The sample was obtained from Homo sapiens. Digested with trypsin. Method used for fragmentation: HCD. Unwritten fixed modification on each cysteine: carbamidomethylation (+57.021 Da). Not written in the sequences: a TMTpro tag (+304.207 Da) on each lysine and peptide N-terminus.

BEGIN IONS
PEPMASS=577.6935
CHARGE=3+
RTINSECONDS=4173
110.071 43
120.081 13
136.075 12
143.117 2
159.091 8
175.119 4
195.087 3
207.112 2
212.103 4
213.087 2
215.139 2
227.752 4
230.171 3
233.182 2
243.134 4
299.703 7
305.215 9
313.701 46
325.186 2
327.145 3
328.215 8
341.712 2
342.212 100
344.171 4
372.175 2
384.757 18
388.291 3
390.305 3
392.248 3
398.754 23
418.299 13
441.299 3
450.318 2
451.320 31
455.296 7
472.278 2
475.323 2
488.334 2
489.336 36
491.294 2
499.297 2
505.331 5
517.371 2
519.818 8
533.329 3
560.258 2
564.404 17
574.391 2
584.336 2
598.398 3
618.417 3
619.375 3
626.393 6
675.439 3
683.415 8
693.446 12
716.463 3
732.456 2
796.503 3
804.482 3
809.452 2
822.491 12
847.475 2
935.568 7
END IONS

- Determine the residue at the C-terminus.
  It is lysine (K).

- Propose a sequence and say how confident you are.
  LAHGLLEELK (99%)

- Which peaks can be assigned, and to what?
  b(4)(2+) at 342.212, b(3)(2+) at 313.701, Imm-H at 110.071, b(2) at 489.336, y(1) at 451.320, b(5)(2+) at 398.754, y(2) at 564.404, b(1) at 418.299, y(4) at 822.491, y(3) at 693.446, cleaved tag at 305.215, b(7)(2+) at 519.818, b(4) at 683.415, b(6)(2+) at 455.296, y(5) at 935.568, b(3) at 626.393, internal LE at 243.134, b(5) at 796.503, internal HG at 195.087, a(3) at 598.398, y(4)-H2O at 804.482, y(3)-H2O at 675.439, a(1) at 390.305, b(8)(2+) at 584.336, internal LE-CO at 215.139, internal LEE at 372.175

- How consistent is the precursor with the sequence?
  Referenced to the computed m/z of 577.6935, the error is 0.0 ppm.

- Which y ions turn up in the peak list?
  y1, y2, y3, y4 and y5.